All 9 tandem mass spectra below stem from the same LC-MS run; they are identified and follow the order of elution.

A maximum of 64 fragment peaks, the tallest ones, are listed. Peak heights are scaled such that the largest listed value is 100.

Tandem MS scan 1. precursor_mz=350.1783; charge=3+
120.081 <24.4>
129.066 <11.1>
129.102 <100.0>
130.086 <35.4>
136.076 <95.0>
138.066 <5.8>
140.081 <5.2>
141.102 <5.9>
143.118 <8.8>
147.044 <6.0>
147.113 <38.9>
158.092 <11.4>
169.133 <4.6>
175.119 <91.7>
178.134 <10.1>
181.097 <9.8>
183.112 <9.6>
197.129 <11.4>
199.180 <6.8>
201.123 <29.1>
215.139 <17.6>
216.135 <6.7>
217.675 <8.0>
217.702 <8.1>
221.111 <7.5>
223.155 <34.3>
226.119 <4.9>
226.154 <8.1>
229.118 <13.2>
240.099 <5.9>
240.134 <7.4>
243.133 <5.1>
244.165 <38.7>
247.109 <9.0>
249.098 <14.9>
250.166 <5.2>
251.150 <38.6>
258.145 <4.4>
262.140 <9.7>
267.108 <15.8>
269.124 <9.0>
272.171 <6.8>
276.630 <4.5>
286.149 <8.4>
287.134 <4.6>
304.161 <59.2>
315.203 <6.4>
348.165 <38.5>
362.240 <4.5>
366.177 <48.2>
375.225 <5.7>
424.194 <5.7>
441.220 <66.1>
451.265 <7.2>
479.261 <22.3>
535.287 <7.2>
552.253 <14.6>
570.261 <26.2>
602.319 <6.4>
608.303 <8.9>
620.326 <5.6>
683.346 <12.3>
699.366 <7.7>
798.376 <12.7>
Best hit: HLDLEHER (prob. 0.99)
Elemental formula: C44H69N15O15
Order taken from the database: H1-L2
Labelled peaks:
158.092 y1-NH3
175.119 y1
201.123 int(LD-CO)
215.139 int(LE-CO)
221.111 y3++
223.155 a2
229.118 int(LD)
240.134 b4++
243.133 int(LE)
249.098 int(EH-H2O)
251.150 b2
267.108 int(EH)
276.630 y4-H2O++
286.149 y2-H2O
287.134 y2-NH3
304.161 y2
348.165 b3-H2O
366.177 b3
424.194 y3-NH3
441.220 y3
451.265 a4
479.261 b4
552.253 y4-H2O
570.261 y4
608.303 b5
683.346 y5
798.376 y6

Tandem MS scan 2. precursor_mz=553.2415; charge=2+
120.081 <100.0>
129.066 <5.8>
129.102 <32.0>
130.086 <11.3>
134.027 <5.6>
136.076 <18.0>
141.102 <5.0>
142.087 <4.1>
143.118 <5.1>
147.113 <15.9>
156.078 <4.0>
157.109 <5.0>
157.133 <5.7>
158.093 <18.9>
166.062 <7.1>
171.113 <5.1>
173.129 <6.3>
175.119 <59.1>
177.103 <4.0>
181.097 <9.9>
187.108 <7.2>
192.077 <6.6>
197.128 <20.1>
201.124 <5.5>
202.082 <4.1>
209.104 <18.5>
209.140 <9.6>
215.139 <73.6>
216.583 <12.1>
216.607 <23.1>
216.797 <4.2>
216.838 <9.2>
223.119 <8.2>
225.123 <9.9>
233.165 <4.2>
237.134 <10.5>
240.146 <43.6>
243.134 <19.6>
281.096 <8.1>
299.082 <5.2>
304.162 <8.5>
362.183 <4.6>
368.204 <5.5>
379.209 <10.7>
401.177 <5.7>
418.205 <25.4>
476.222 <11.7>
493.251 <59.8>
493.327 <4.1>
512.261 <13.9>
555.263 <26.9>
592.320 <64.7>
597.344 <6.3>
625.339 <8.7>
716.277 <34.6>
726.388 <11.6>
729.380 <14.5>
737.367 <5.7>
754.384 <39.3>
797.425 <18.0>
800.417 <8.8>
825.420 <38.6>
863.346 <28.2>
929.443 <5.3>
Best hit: ELFC[+58.0055]HNER (prob. 0.90)
Labelled peaks:
120.081 imm. F
157.109 y1-H2O
158.093 y1-NH3
175.119 y1
215.139 a2
225.123 b2-H2O
243.134 b2
304.162 y2
401.177 y3-NH3
418.205 y3
555.263 y4
716.277 y5
863.346 y6

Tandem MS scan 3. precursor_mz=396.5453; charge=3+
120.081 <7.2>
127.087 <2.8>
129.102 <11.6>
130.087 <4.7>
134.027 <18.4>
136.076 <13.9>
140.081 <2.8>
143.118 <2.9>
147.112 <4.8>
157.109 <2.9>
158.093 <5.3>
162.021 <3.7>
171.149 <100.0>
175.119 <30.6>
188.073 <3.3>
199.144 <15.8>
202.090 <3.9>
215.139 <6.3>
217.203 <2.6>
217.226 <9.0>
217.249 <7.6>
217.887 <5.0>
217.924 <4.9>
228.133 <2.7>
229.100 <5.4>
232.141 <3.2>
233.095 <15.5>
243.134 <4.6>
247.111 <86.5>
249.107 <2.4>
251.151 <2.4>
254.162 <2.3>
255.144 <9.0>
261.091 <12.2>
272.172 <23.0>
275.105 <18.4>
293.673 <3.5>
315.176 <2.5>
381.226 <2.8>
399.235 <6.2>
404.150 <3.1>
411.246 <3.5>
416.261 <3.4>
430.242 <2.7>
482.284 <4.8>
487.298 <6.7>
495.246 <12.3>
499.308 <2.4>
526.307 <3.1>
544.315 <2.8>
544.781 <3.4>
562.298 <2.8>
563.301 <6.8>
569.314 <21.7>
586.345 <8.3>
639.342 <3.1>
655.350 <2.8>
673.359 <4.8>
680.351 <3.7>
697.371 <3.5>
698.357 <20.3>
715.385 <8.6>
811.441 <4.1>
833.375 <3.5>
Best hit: VVC[+58.0055]LESARPR (prob. 0.90)
Labelled peaks:
157.109 y1-H2O
158.093 y1-NH3
171.149 a2
175.119 y1
199.144 b2
215.139 int(LE-CO)
233.095 int(VC[+58.0055]-CO)
243.134 int(LE)
247.111 int(C[+58.0055]L-CO)
254.162 y2-H2O
255.144 y2-NH3
261.091 int(VC[+58.0055])
272.172 y2
275.105 int(C[+58.0055]L)
293.673 y5++
315.176 int(SAR)
404.150 int(C[+58.0055]LE)
411.246 y3-NH3
482.284 y4-NH3
495.246 y8++
499.308 y4
544.781 y9++
569.314 y5-NH3
586.345 y5
697.371 y6-H2O
698.357 y6-NH3
715.385 y6
811.441 y7-NH3

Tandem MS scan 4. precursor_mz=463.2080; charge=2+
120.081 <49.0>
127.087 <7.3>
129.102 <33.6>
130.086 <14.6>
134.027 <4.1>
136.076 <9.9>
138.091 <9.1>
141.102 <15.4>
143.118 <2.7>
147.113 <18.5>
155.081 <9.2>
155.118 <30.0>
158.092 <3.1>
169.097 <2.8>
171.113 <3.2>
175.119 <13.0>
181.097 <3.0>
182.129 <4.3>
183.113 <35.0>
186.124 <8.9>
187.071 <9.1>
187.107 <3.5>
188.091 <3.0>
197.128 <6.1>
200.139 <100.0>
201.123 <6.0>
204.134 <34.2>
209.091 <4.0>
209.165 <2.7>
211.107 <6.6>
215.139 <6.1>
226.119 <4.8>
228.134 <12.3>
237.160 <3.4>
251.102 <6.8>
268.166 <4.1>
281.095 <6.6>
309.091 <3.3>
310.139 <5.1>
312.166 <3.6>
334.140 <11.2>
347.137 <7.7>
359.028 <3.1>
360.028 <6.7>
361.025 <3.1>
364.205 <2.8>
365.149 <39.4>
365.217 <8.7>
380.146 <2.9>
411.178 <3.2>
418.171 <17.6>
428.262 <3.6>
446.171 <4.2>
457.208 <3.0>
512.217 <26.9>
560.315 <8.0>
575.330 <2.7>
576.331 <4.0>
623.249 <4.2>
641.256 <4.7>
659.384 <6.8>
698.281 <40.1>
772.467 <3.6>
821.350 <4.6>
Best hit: NLGEFC[+58.0055]GK (prob. 0.90)
Labelled peaks:
120.081 imm. F
129.102 y1-H2O
130.086 y1-NH3
143.118 int(LG-CO)
147.113 y1
171.113 int(LG)
186.124 y2-H2O
187.071 int(GE)
187.107 y2-NH3
200.139 a2
204.134 y2
211.107 b2-NH3
228.134 b2
281.095 int(FC[+58.0055]-CO)
309.091 int(FC[+58.0055])
334.140 int(GEF)
347.137 y3-H2O
365.149 y3
512.217 y4
623.249 y5-H2O
641.256 y5
698.281 y6
Probable co-eluting peptide: GPLVNASLR (2+), giving b2 155.081, y1 175.119, b3 268.166, y5 560.315, y6 659.384, y7 772.467

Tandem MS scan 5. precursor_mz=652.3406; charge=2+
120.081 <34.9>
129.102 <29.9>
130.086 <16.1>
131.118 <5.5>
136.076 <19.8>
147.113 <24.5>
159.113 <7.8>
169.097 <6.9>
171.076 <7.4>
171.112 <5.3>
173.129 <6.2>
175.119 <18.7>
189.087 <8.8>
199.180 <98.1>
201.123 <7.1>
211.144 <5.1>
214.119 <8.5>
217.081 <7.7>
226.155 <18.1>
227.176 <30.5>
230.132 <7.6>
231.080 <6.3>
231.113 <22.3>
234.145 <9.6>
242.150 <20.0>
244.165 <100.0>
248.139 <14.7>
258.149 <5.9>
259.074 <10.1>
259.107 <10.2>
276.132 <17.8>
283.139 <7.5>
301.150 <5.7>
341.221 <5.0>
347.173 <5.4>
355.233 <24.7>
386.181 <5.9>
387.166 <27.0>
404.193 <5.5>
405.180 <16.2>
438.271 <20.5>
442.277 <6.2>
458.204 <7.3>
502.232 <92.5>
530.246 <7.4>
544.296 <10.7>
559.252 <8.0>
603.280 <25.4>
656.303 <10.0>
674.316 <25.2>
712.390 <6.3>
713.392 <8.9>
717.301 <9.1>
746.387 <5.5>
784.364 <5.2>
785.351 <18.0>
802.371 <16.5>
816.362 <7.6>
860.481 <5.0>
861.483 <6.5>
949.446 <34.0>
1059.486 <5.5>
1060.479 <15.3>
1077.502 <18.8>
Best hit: IIQFQATPC[+58.0055]PK (prob. 0.90)
Labelled peaks:
120.081 imm. F
129.102 y1-H2O
130.086 y1-NH3
147.113 y1
199.180 a2
226.155 y2-H2O
227.176 b2
231.080 int(PC[+58.0055]-CO)
242.150 int(IQ)
244.165 y2
248.139 int(QF-CO)
259.074 int(PC[+58.0055])
276.132 int(QF)
283.139 int(QAT-H2O)
301.150 int(QAT)
347.173 int(FQA)
355.233 b3
387.166 y3-H2O
404.193 int(QFQ)
405.180 y3
502.232 y4
530.246 y9-H2O++
603.280 y5
656.303 y6-H2O
674.316 y6
784.364 y7-H2O
785.351 y7-NH3
802.371 y7
949.446 y8
1059.486 y9-H2O
1060.479 y9-NH3
1077.502 y9

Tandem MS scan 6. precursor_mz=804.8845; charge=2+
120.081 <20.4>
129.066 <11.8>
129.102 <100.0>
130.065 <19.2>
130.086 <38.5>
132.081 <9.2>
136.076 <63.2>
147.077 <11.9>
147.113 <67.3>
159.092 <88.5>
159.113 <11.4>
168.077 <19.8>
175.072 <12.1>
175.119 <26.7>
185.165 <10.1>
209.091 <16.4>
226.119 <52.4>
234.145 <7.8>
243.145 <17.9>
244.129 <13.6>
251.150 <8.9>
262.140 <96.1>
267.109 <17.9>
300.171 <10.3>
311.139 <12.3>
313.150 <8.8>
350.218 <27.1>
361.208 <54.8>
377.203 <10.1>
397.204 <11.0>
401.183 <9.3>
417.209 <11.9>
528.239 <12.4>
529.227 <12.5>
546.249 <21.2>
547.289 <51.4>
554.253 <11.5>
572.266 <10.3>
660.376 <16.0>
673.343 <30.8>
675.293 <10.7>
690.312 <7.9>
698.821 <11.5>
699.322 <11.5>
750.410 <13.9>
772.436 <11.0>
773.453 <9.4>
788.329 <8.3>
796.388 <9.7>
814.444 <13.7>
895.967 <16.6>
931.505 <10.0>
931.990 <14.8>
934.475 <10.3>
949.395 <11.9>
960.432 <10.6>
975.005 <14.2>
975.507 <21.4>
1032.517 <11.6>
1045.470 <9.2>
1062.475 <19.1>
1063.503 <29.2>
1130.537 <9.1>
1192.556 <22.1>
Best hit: SSNKEEC[+58.0055]LLWVDK (prob. 0.90)
Labelled peaks:
129.102 y1-H2O
130.086 y1-NH3
147.077 a2
147.113 y1
159.092 imm. W
175.072 b2
243.145 int(NK)
244.129 y2-H2O
262.140 y2
300.171 int(LW)
361.208 y3
401.183 int(WVD)
417.209 b4
528.239 b5-H2O
529.227 b5-NH3
546.249 b5
547.289 y4
660.376 y5
675.293 b6
773.453 y6
934.475 y7
949.395 b8
1062.475 b9
1063.503 y8
1192.556 y9

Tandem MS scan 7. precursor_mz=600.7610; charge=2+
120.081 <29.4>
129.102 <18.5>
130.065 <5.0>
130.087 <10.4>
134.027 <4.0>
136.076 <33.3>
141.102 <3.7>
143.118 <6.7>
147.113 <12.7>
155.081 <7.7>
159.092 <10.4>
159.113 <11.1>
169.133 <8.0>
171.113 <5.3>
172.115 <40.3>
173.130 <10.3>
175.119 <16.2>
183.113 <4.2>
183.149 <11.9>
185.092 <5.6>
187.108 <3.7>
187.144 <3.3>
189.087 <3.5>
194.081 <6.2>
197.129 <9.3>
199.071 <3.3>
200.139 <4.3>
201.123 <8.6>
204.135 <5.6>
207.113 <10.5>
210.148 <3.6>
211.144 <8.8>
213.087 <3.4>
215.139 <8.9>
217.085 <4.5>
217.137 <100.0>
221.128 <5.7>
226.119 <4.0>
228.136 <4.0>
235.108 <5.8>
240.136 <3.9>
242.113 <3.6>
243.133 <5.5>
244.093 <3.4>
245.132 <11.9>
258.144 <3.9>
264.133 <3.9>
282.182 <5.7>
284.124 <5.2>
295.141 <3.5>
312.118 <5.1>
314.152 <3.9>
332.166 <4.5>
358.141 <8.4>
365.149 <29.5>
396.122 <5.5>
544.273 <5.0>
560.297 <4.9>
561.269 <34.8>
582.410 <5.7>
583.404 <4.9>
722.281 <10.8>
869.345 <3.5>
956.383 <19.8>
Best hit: MISFC[+58.0055]PVC[+58.0055]GK (prob. 0.90)
Labelled peaks:
120.081 imm. F
129.102 y1-H2O
130.087 y1-NH3
147.113 y1
169.133 int(PV-CO)
173.130 int(IS-CO)
183.113 int(IS-H2O)
187.108 y2-NH3
197.129 int(PV)
201.123 int(IS)
204.135 y2
207.113 int(SF-CO)
217.137 a2
235.108 int(SF)
245.132 b2
314.152 b3-H2O
332.166 b3
358.141 int(C[+58.0055]PV)
365.149 y3
396.122 int(SFC[+58.0055])
561.269 y5
722.281 y6
869.345 y7
956.383 y8

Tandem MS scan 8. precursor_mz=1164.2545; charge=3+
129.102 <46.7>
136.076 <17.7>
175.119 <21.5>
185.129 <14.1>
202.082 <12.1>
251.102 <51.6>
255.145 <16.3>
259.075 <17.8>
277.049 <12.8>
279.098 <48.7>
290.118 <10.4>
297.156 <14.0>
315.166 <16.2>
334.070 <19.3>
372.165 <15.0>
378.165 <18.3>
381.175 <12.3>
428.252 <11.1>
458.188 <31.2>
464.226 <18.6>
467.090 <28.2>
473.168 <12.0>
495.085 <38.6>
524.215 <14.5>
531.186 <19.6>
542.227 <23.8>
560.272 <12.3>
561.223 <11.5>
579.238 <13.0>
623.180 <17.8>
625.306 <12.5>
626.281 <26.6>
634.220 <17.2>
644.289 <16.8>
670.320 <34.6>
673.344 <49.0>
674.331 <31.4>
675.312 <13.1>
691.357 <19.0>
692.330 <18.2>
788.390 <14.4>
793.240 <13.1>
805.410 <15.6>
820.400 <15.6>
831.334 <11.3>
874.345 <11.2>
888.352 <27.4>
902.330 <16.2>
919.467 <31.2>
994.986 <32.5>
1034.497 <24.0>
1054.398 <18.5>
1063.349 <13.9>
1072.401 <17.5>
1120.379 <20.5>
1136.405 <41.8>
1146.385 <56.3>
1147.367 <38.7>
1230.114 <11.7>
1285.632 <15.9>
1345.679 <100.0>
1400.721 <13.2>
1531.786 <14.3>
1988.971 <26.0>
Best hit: DYVNSLLVQGGVGSLPGTSDSVPTLDVENIC[+58.0055]KR (prob. 0.90)
Labelled peaks:
136.076 imm. Y
175.119 y1
202.082 int(NS)
251.102 a2
279.098 b2
290.118 int(C[+58.0055]K)
297.156 int(NSL-H2O)
315.166 int(NSL)
378.165 b3
428.252 int(NSLL)
458.188 int(DVEN)
464.226 y3
579.238 b5
673.344 y11++
674.331 y5-NH3
691.357 y5
692.330 b6
788.390 b7-NH3
805.410 b7
820.400 y6
919.467 y7
994.986 y18++
1034.497 y8
1230.114 y24++
1285.632 b13-NH3
1345.679 y11
1531.786 y13
1988.971 y18

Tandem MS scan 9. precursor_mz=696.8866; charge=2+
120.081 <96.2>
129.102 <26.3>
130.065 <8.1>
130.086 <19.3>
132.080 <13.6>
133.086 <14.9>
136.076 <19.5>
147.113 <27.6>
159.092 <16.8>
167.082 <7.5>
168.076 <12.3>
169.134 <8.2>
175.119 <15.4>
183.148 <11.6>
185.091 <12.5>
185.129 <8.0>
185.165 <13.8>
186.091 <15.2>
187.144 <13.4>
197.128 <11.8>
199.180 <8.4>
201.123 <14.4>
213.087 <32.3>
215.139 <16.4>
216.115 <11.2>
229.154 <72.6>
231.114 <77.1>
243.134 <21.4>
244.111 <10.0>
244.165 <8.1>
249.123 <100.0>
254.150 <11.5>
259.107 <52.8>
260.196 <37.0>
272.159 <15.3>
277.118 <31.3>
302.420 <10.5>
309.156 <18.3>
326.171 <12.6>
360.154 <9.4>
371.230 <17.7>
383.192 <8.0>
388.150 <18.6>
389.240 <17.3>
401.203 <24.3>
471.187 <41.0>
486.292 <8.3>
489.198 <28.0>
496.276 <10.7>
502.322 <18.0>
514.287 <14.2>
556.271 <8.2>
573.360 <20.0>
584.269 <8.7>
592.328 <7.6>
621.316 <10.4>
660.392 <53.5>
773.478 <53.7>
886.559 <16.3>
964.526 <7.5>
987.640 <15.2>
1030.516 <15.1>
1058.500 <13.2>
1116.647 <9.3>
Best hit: EFETLLSALELK (prob. 0.99)
Elemental formula: C64H105N13O21
Order taken from the database: E1-F2, E3-T4
Labelled peaks:
120.081 imm. F
129.102 y1-H2O
130.086 y1-NH3
147.113 y1
185.129 int(AL)
187.144 int(TL-CO)
197.128 int(TL-H2O)
201.123 int(LS)
215.139 int(TL)
243.134 int(LE)
249.123 a2
254.150 int(LSA-H2O)
259.107 b2-H2O
260.196 y2
272.159 int(LSA)
277.118 b2
371.230 y3-H2O
388.150 b3-H2O
389.240 y3
401.203 int(SALE)
489.198 b4-H2O
502.322 y4
573.360 y5
660.392 y6
773.478 y7
886.559 y8
1116.647 y10

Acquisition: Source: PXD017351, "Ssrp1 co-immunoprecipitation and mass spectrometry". Origin (species): Mus musculus. enzyme=trypsin. The measurements used Q Exactive as the mass spectrometer and HCD for fragmentation.